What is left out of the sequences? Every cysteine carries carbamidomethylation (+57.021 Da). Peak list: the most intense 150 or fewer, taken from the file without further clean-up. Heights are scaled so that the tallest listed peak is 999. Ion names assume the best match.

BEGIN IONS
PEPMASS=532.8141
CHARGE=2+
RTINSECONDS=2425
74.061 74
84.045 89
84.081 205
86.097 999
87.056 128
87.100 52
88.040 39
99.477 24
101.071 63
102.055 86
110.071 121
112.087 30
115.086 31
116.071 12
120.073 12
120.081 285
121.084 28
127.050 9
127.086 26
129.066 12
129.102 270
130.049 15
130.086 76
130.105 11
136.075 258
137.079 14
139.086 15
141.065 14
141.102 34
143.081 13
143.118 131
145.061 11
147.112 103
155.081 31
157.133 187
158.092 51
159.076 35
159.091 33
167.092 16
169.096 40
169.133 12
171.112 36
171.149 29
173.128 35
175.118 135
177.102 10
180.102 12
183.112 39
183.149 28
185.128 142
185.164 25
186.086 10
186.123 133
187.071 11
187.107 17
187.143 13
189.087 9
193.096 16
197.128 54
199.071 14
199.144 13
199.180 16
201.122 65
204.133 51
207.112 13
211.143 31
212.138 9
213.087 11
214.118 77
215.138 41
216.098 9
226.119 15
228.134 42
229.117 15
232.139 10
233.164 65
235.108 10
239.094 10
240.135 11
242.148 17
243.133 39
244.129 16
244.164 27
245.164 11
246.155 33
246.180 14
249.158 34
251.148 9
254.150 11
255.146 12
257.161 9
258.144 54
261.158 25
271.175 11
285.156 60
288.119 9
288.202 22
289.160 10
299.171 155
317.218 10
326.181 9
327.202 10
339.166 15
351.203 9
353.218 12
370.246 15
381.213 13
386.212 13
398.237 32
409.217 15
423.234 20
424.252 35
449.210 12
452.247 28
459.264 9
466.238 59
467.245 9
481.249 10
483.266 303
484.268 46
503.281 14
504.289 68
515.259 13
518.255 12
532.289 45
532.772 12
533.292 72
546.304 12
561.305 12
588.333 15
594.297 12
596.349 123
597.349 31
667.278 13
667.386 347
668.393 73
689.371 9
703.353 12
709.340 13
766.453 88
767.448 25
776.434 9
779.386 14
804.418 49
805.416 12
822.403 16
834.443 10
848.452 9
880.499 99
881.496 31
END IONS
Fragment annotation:
m/z 86.097: Imm-L/I
m/z 667.386: y_7
m/z 483.266: y_5
m/z 157.133: a_2
m/z 299.171: b_3
m/z 185.128: b_2
m/z 175.118: y_1
m/z 186.123: internal NV-CO
m/z 143.118: internal VA-CO
m/z 87.056: Imm-N
m/z 596.349: y_6
m/z 880.499: y_9
m/z 766.453: y_8
m/z 214.118: internal NV
m/z 668.393: y_7 isotope
m/z 285.156: internal NVA
m/z 466.238: y_5-NH3
m/z 87.100: Imm-L/I isotope
m/z 158.092: y_1-NH3
m/z 484.268: y_5 isotope
m/z 228.134: internal LN
m/z 171.112: internal VA
m/z 398.237: b_4
m/z 211.143: internal IP
m/z 881.496: y_9 isotope
m/z 597.349: y_6 isotope
m/z 155.081: internal PG
m/z 112.087: Imm-R-NH3
m/z 183.149: internal IP-CO
m/z 452.247: b_5-NH3
m/z 127.086: internal PG-CO
m/z 370.246: a_4
m/z 386.212: y_4
m/z 381.213: b_4-NH3
m/z 255.146: y_2-NH3
m/z 271.175: a_3
m/z 327.202: internal LNV
m/z 776.434: b_9-NH3
m/z 467.245: y_5-NH3 isotope
Possible sequences:
1. ALNVAIPGGPR [99%]
Modifications: none
Calculated mass: 1063.6138 Da
Explained intensity: 51%
Backbone bonds with an ion: 7 of 10
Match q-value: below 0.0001
Organism: Phaeodactylum tricornutum
Observed mass: 1063.614 Da
Order not shown by the fragments: A1-L2, G8-P10

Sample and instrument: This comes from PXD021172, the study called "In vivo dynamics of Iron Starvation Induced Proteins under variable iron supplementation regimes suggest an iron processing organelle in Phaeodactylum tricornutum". Sample origin: Phaeodactylum tricornutum. Sample conditions: material: cells. Proteolytic enzyme: trypsin. The mass spectrometer used for acquisition was Q Exactive Plus.